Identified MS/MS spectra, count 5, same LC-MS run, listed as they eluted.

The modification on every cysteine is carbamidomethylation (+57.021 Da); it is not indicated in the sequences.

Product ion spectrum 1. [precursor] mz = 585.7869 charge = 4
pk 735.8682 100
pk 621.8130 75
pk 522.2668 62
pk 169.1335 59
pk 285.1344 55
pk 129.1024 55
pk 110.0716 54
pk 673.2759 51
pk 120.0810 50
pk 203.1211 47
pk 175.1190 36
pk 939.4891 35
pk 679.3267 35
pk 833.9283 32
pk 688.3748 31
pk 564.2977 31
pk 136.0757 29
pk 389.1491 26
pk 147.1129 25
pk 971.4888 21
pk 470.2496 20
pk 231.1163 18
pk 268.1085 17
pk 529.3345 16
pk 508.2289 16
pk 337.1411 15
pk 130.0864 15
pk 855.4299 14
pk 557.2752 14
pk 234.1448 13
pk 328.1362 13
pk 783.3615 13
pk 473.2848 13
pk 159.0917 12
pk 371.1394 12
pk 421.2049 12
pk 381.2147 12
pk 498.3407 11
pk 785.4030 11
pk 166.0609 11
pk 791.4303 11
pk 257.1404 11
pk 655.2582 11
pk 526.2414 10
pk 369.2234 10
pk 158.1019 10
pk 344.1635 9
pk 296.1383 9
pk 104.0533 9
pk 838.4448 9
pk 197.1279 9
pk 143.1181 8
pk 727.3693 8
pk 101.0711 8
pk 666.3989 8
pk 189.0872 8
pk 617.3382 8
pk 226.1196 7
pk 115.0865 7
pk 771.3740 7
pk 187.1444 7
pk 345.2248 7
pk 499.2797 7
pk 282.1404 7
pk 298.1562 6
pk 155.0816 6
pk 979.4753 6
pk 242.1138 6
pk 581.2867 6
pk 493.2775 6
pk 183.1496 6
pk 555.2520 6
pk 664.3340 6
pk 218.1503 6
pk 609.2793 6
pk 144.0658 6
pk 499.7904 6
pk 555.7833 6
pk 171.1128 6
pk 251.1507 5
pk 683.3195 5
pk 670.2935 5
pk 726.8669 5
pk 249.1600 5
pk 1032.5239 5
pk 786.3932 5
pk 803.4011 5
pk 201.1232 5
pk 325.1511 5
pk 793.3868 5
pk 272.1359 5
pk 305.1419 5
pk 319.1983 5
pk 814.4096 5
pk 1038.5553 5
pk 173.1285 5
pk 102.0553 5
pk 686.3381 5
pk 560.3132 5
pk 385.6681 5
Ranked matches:
1. FHPGSM[+15.9949]PVIDDRPADAGSGAGLR as its M+1 isotope (0.99)
Modifications: oxidation on M6
Monoisotopic mass: 2338.1124 Da
Cleavages seen: 17 of 22
Taxon: Homo sapiens
Fragment annotation: [(735.87, "y15²⁺"), (621.81, "y13²⁺"), (169.13, "PV-CO internal"), (285.13, "b2"), (110.07, "H immonium"), (673.28, "b6"), (120.08, "F immonium"), (175.12, "y1"), (679.33, "y14²⁺"), (833.93, "y17²⁺"), (688.37, "y8"), (564.30, "y12²⁺"), (389.15, "PGSM[+15.9949] internal"), (971.49, "y11"), (508.23, "b5-H2O"), (337.14, "b6²⁺"), (328.14, "b6-H2O²⁺"), (473.28, "y5"), (785.40, "y16²⁺"), (257.14, "a2"), (526.24, "b5"), (344.16, "M[+15.9949]PV internal"), (104.05, "M immonium"), (197.13, "PV internal"), (143.12, "GL-CO internal"), (727.37, "y15-H2O²⁺ iso1"), (617.34, "y7"), (345.22, "y3"), (155.08, "PG internal"), (979.48, "y20²⁺"), (242.11, "PGS internal"), (609.28, "b6-CH4SO"), (555.78, "y12-NH3²⁺"), (171.11, "GL internal"), (726.87, "y15-H2O²⁺"), (803.40, "y9"), (272.14, "DR internal"), (560.31, "y6"), (385.67, "b7²⁺")]

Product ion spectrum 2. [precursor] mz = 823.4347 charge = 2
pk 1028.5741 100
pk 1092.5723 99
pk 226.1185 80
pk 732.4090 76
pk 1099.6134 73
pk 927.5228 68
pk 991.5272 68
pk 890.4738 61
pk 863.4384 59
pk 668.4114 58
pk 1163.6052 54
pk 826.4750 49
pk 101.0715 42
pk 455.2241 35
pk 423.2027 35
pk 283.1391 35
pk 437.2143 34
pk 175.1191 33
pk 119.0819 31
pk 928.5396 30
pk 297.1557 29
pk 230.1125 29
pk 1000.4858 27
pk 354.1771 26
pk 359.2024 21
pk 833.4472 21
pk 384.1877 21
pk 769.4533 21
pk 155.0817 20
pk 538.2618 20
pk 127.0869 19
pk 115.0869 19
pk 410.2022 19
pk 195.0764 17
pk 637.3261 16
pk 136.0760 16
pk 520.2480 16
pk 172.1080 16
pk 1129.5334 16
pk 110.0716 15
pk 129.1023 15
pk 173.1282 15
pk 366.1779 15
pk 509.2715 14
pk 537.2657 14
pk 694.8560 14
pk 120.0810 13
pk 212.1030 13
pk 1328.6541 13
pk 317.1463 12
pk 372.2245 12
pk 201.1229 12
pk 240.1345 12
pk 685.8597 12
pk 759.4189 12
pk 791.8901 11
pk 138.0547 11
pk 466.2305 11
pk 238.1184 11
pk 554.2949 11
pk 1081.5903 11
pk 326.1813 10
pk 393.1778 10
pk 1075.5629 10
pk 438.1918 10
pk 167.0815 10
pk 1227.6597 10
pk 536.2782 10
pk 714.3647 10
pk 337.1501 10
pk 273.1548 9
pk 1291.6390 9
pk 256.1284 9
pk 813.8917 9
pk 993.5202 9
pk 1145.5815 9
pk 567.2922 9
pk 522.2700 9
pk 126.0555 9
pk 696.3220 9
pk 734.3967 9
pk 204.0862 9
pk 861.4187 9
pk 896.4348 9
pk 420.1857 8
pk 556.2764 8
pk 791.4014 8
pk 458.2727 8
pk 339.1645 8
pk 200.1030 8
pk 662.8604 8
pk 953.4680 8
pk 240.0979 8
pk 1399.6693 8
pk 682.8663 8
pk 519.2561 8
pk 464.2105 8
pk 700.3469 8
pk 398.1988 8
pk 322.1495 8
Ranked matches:
1. VTGPQATTGTPLVTM[+15.9949]R (0.99)
Modifications: oxidation on M15
Monoisotopic mass: 1644.8505 Da
Cleavages seen: 12 of 15
Taxon: Homo sapiens
Fragment annotation: [(1028.57, "y10-CH4SO"), (1092.57, "y10"), (732.41, "y6"), (1099.61, "y11-CH4SO"), (927.52, "y9-CH4SO"), (991.53, "y9"), (890.47, "y8"), (668.41, "y6-CH4SO"), (1163.61, "y11"), (826.48, "y8-CH4SO"), (101.07, "Q immonium"), (423.20, "y3"), (283.14, "GPQ internal"), (175.12, "y1"), (297.16, "PQA internal"), (354.18, "GPQA internal"), (359.20, "y3-CH4SO"), (833.45, "y7"), (384.19, "TGPQ internal"), (769.45, "y7-CH4SO"), (637.33, "b7-H2O"), (173.13, "a2"), (537.27, "b6-NH3"), (694.86, "y13²⁺"), (201.12, "b2"), (240.13, "b3-H2O"), (685.86, "y13-H2O²⁺"), (466.23, "b5-NH3"), (238.12, "TGP-H2O internal"), (554.29, "b6"), (536.28, "b6-H2O"), (714.36, "y14-H2O²⁺"), (256.13, "TGP internal"), (1145.58, "y11-H2O"), (522.27, "y4"), (896.43, "b10-H2O"), (556.28, "PQATTG internal"), (458.27, "y4-CH4SO"), (662.86, "y13-CH4SO²⁺"), (322.15, "y2")]

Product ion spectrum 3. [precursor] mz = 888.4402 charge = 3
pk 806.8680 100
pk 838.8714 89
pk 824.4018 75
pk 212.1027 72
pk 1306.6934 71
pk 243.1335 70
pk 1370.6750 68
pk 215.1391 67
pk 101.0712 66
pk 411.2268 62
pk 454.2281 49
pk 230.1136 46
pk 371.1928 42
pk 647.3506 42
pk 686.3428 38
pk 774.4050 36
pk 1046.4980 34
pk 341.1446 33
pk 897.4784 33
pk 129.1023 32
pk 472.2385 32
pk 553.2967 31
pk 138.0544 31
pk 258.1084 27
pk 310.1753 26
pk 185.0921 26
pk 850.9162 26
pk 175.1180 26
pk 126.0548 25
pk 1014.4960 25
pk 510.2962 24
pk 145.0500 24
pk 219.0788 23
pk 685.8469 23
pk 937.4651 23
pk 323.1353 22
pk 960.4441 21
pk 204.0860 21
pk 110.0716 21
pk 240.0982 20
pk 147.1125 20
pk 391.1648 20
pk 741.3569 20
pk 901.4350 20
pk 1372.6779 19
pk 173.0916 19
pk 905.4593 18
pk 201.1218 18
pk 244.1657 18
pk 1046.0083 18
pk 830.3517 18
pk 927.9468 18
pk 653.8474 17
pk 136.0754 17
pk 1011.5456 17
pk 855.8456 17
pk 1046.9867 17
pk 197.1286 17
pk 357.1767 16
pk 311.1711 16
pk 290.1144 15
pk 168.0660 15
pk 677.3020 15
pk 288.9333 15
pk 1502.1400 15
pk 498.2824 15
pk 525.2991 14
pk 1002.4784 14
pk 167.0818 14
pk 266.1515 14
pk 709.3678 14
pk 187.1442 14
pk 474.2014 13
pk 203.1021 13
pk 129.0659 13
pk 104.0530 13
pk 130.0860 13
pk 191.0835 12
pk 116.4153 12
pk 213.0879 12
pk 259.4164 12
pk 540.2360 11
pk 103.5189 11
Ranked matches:
1. LEQTVSMATTTQPM[+15.9949]TQHLHVTYK as its M+2 isotope (0.99)
Modifications: oxidation on M14
Monoisotopic mass: 2660.2938 Da
Cleavages seen: 14 of 22
Taxon: Homo sapiens
Fragment annotation: [(1306.69, "y11-CH4SO"), (243.13, "b2"), (1370.68, "y11"), (215.14, "a2"), (101.07, "Q immonium"), (411.23, "y3"), (454.23, "b4-H2O"), (371.19, "b3"), (647.35, "y5"), (686.34, "y11²⁺ iso1"), (897.48, "y7"), (129.10, "y1-H2O"), (472.24, "b4"), (553.30, "b5-H2O"), (310.18, "y2"), (850.92, "y14²⁺"), (510.30, "y4"), (685.85, "y11²⁺"), (110.07, "H immonium"), (147.11, "y1"), (391.16, "SMAT internal"), (741.36, "y12-NH3²⁺"), (901.44, "y15²⁺"), (1046.01, "y18²⁺"), (927.95, "y16-H2O²⁺"), (653.85, "y11-CH4SO²⁺"), (136.08, "Y immonium"), (290.11, "SMA internal"), (1002.48, "y17²⁺"), (474.20, "TQPM[+15.9949] internal"), (104.05, "M immonium"), (130.09, "y1-NH3")]

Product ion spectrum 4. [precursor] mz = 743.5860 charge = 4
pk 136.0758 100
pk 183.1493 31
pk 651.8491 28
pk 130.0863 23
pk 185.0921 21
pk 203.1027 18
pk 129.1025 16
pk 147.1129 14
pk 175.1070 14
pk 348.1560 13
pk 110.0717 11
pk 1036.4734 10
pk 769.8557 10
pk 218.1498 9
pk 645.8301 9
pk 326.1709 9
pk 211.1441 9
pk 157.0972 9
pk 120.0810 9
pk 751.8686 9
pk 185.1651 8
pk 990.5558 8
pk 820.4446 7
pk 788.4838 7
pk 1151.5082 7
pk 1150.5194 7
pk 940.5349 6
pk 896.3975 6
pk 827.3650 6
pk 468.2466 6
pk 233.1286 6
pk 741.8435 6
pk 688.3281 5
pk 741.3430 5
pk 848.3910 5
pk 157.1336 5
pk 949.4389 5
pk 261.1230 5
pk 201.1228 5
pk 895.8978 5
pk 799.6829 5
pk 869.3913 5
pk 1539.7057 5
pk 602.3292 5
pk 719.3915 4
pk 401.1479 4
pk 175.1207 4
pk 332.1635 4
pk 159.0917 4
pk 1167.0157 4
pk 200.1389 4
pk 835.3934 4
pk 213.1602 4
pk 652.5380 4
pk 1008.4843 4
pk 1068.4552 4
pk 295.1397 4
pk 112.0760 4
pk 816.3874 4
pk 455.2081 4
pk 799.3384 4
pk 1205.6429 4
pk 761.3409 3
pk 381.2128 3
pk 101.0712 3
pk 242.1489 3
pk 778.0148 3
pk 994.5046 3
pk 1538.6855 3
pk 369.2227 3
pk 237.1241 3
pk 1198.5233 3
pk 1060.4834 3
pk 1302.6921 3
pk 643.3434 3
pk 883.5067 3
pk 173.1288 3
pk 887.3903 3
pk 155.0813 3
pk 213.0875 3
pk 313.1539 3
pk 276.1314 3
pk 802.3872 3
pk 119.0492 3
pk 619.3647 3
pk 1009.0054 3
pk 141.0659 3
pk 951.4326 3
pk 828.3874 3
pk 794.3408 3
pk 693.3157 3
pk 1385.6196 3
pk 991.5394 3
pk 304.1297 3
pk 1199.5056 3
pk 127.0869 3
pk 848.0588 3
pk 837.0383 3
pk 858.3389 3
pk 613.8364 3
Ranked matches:
1. TTYPIDETM[+15.9949]IHN[+0.9840]GPPHNSNFGYSYAK (0.95)
Modifications: oxidation on M9 and deamidation on N12
Monoisotopic mass: 2970.3130 Da
Cleavages seen: 18 of 25
Taxon: Homo sapiens
Fragment annotation: [(136.08, "Y immonium"), (183.15, "PI-CO internal"), (130.09, "y1-NH3"), (185.09, "b2-H2O"), (203.10, "b2"), (129.10, "y1-H2O"), (147.11, "y1"), (175.11, "a2"), (348.16, "b3-H2O"), (110.07, "H immonium"), (1036.47, "y9"), (769.86, "y14²⁺"), (218.15, "y2"), (326.17, "PID internal"), (211.14, "PI internal"), (120.08, "F immonium"), (1150.52, "y10"), (896.40, "y16²⁺ iso1"), (827.37, "y15²⁺"), (468.25, "y4"), (233.13, "YP-CO internal"), (741.84, "y13²⁺ iso1"), (688.33, "y6"), (741.34, "y13²⁺"), (949.44, "y8"), (261.12, "YP internal"), (201.12, "y2-NH3"), (895.90, "y16²⁺"), (869.39, "y23³⁺"), (200.14, "y2-H2O"), (835.39, "y7"), (1068.46, "b9"), (799.34, "y21³⁺"), (761.34, "y14-NH3²⁺"), (381.21, "y3"), (1538.69, "y14"), (1198.52, "y21²⁺"), (887.39, "y16-NH3²⁺"), (155.08, "GP internal"), (127.09, "GP-CO internal"), (837.04, "y22³⁺")]

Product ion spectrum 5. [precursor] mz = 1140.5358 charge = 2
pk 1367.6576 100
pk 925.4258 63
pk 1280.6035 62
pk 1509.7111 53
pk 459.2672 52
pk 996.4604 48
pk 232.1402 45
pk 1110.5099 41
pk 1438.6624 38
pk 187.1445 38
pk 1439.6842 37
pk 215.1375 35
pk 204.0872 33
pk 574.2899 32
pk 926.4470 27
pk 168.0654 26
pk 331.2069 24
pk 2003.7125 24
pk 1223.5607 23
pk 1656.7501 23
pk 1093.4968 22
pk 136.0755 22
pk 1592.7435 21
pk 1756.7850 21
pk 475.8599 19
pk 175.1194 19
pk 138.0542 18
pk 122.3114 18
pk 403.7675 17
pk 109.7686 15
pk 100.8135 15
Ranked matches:
1. TIGSTYM[+15.9949]AASGLNASTYDQVGR as its M+1 isotope (0.99)
Modifications: oxidation on M7
Monoisotopic mass: 2278.0536 Da
Cleavages seen: 14 of 21
Taxon: Homo sapiens
Fragment annotation: [(1367.66, "y13"), (925.43, "y8"), (1280.60, "y12"), (1509.71, "y15"), (459.27, "y4"), (996.46, "y9"), (232.14, "y2"), (1110.51, "y10"), (1438.66, "y14"), (187.14, "a2"), (215.14, "b2"), (574.29, "y5"), (331.21, "y3"), (1656.75, "y16"), (1093.50, "y10-NH3"), (136.08, "Y immonium"), (1756.79, "b18-CH4SO"), (175.12, "y1")]

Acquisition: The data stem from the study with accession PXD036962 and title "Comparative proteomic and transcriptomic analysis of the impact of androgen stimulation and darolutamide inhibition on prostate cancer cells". Sampled organism(s): Homo sapiens. The sample: strain: VCaP; material: prostate cancer cell line. enzyme=trypsin. Recorded with HCD fragmentation (instrument: Q Exactive Plus).